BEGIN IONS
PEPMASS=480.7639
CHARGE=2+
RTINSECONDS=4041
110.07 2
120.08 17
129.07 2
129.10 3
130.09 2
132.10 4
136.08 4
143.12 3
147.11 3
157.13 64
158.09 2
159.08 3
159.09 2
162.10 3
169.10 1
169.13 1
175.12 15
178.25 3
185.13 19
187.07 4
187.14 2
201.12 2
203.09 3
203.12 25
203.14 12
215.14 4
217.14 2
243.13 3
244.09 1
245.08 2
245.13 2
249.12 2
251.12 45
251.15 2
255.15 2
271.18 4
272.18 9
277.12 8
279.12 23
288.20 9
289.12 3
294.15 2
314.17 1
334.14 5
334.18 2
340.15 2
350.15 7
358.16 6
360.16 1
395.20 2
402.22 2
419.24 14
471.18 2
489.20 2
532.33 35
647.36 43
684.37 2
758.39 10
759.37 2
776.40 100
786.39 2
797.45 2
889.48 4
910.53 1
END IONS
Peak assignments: 157.13: a2, 158.09: y1-NH3, 175.12: y1, 185.13: b2, 215.14: internal LE-CO, 217.14: internal LM-CO, 243.13: internal LE, 245.08: internal ED, 245.13: internal LM, 271.18: y2-NH3, 288.20: y2, 314.17: b3, 340.15: internal LED-H2O, 358.16: internal LED, 360.16: internal DLM, 402.22: y3-NH3, 419.24: y3, 532.33: y4, 647.36: y5, 758.39: y6-H2O, 759.37: y6-NH3, 776.40: y6, 889.48: y7
Peptide matches:
1) ALEDLMIR, weak, 50%
2) ALEDLMLR, weak, 50%
These differ only by I and L, which have the same mass.
Observed mass: 959.513 Da

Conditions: Organism(s): Moorella thermoacetica ATCC 39073. Proteomics of the Moorella thermoacetica-CdS photosynthetic biohybrid system, aiming to clarify electron transport, CO2 fixation and energy production. Experimental condition: strain: ATCC 39073. Protease: trypsin. Data were collected with HCD fragmentation on Orbitrap Fusion Lumos.